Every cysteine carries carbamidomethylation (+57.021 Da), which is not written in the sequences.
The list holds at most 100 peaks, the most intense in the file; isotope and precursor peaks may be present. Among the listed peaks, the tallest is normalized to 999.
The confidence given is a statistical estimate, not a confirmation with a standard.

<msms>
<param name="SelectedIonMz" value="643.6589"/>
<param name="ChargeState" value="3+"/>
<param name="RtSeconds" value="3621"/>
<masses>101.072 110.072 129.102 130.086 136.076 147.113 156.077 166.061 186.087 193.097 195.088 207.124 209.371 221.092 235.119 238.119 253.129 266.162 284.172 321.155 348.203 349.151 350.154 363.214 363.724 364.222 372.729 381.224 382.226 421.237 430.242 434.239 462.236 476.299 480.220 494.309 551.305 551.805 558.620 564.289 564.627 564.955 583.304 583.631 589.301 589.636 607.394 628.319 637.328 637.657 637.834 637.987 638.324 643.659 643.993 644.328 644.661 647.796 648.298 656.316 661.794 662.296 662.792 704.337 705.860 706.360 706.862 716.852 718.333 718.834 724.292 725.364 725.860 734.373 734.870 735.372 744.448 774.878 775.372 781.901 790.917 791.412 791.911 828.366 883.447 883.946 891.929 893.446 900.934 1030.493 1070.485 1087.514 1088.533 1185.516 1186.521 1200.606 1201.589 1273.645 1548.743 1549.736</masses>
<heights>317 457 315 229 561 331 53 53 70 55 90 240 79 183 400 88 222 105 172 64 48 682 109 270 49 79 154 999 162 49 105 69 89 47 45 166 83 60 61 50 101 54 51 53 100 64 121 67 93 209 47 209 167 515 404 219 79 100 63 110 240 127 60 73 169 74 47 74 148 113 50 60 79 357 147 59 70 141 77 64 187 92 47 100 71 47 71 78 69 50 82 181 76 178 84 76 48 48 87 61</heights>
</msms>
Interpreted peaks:
101.072 → imm Q
110.072 → imm H
129.102 → y1-H2O
130.086 → y1-NH3
136.076 → imm Y
147.113 → y1
186.087 → internal GQ
193.097 → a2
195.088 → internal GH
207.124 → internal PH-CO
221.092 → b2
235.119 → internal PH
266.162 → y2-H2O
284.172 → y2
321.155 → a3
348.203 → internal IPH
349.151 → b3
350.154 → b3 M+1
363.214 → y3-H2O
372.729 → y6++
381.224 → y3
382.226 → y3 M+1
421.237 → y7-H2O++
430.242 → y7++
434.239 → a4
462.236 → b4
476.299 → y4-H2O
494.309 → y4
551.305 → y9++
551.805 → y9++ M+1
589.301 → y16+++
589.636 → y16+++ M+1
607.394 → y5
628.319 → y11-H2O++
637.328 → y11++
637.657 → precursor-H2O+++
637.834 → y11++ M+1
637.987 → precursor-H2O+++ M+1
638.324 → precursor-H2O+++ M+2
643.659 → precursor+++
643.993 → precursor+++ M+1
644.328 → precursor+++ M+2
644.661 → precursor+++ M+3
656.316 → b6
661.794 → b12++
662.296 → b12++ M+1
705.860 → y12++
706.360 → y12++ M+1
706.862 → y12++ M+2
718.333 → b13++
718.834 → b13++ M+1
725.364 → y13-H2O++
725.860 → y13-NH3++
734.373 → y13++
734.870 → y13++ M+1
735.372 → y13++ M+2
744.448 → y6
774.878 → b14++
781.901 → y14-H2O++
790.917 → y14++
791.412 → y14++ M+1
791.911 → y14++ M+2
828.366 → b8
883.447 → y16++
883.946 → y16++ M+1
891.929 → b16++
1070.485 → b10
1185.516 → b11
1186.521 → b11 M+1
1273.645 → y11
1548.743 → b14
1549.736 → b14 M+1
ID: YGQLGHGDLEDHLIPHK (confidence 99%)
Modified residues: none; Theoretical neutral mass: 1927.9541 Da; Error: +0.4 ppm; Intensity explained: 85%; Bonds covered: 14 of 16; From protein: Ultraviolet-B receptor UVR8 (UVR8, Q9FN03); Neutral mass: 1927.955 Da

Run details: Taxon: Arabidopsis thaliana. Sample conditions: strain: Columbia-0; genotype: wild type. Digestion: trypsin. The peptide ions were fragmented by HCD; the mass spectrometer was Q Exactive HF.